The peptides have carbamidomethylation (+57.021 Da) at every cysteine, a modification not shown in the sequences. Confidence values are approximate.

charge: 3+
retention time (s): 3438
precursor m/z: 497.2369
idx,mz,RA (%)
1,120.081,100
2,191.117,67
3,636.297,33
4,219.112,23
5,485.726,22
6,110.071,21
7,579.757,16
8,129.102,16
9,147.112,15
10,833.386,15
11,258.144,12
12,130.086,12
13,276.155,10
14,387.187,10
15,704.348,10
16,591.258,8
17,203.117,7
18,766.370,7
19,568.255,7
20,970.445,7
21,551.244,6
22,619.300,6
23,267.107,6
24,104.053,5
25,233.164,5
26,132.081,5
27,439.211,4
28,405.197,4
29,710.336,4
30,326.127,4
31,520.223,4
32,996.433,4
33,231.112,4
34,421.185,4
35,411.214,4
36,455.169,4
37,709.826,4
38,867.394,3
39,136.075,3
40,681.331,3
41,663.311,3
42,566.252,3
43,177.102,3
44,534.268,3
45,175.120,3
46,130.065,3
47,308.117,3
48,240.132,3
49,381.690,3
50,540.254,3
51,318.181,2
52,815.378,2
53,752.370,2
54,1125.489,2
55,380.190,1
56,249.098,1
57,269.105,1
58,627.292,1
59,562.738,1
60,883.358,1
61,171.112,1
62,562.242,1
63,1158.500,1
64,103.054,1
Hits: {"AFLGMHEIADEEK": "high, 99%"}
Calculated mass: 1488.6919 Da; Share of listed intensity explained: 81%; Measured neutral mass: 1488.689 Da
Peak annotations: 104.053 (imm(M)) | 110.071 (imm(H)) | 120.081 (imm(F)) | 129.102 (y1-H2O) | 130.086 (y1-NH3) | 147.112 (y1) | 171.112 (int. LG) | 191.117 (a2) | 219.112 (b2) | 249.098 (int. HE-H2O) | 258.144 (y2-H2O) | 267.107 (int. HE) | 269.105 (int. MH) | 276.155 (y2) | 318.181 (int. FLG) | 326.127 (int. GMH) | 380.190 (int. HEI) | 387.187 (y3-H2O) | 405.197 (y3) | 439.211 (int. LGMH) | 455.169 (int. GMHE) | 485.726 (y8++) | 520.223 (y4) | 551.244 (y9++) | 579.757 (y10++) | 591.258 (y5) | 627.292 (y11-H2O++) | 636.297 (y11++) | 704.348 (y6) | 709.826 (y12++) | 815.378 (y7-H2O) | 833.386 (y7) | 970.445 (y8) | 1158.500 (y10)

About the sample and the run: Source organism: Homo sapiens. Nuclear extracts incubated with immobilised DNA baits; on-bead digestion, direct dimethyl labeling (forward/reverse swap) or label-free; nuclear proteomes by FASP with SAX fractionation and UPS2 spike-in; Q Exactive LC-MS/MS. Conditions of this sample: strain: K562; treatment: none (nuclear proteome); extract: nuclear extract, FASP digest; method: label-free, SAX fractionation; fraction: SAX pH 4. Frag. method: HCD.